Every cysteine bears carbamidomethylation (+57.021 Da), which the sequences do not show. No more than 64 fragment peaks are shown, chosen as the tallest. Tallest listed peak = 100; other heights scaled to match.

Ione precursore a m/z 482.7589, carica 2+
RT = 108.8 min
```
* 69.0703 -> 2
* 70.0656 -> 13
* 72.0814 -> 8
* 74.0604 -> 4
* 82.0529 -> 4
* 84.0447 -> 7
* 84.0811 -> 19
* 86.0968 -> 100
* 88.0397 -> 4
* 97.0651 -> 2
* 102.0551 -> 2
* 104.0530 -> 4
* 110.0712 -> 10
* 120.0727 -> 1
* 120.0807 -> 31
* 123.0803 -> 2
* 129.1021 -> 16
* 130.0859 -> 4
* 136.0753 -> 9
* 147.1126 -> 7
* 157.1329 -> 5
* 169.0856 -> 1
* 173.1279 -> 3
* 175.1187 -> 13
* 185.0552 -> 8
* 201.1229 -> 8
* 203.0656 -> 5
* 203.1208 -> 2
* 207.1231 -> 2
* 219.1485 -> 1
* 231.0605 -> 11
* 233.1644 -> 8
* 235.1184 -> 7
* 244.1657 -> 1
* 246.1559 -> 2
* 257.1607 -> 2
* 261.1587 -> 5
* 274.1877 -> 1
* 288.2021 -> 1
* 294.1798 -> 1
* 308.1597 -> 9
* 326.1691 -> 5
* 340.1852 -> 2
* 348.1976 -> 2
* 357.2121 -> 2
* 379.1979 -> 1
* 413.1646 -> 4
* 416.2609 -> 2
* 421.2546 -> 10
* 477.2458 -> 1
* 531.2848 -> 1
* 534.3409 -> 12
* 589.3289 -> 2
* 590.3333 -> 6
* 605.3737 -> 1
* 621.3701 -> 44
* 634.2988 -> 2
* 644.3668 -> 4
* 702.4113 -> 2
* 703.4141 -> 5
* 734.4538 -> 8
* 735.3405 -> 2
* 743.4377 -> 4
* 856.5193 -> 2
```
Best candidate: DDISIFVR
P(correct): 0.99
Modified residues: none
Formula: C43H69N11O14
Explained intensity: 59%
Backbone bonds with an ion: 6 of 7
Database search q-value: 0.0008
Protein match: Ataxin-10 (Atxn10, P28658)
Residues: 263-270
Measured neutral mass: 963.503 Da
Order not shown by the fragments: none
What each peak is:
* 72.0814 = imm(V)
* 86.0968 = imm(L/I)
* 88.0397 = a1
* 120.0807 = imm(F)
* 173.1279 = internal-IS-CO
* 175.1187 = y1
* 201.1229 = internal-IS
* 203.0656 = a2
* 231.0605 = b2
* 233.1644 = internal-IF-CO
* 257.1607 = y2-NH3
* 261.1587 = internal-IF
* 274.1877 = y2
* 413.1646 = b4-H2O
* 421.2546 = y3
* 534.3409 = y4
* 621.3701 = y5
* 734.4538 = y6

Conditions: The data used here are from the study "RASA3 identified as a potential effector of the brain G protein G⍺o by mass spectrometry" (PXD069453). This sample is of Mus musculus origin. Recorded for this sample: material: whole brain lysate immunoprecipitate; treatment: anti-Gαo IP, GTPγS; dose: 100 µM nucleotide; extract: gel plug in-gel tryptic digest. The digestion used trypsin. Acquisition was done on Q Exactive Plus.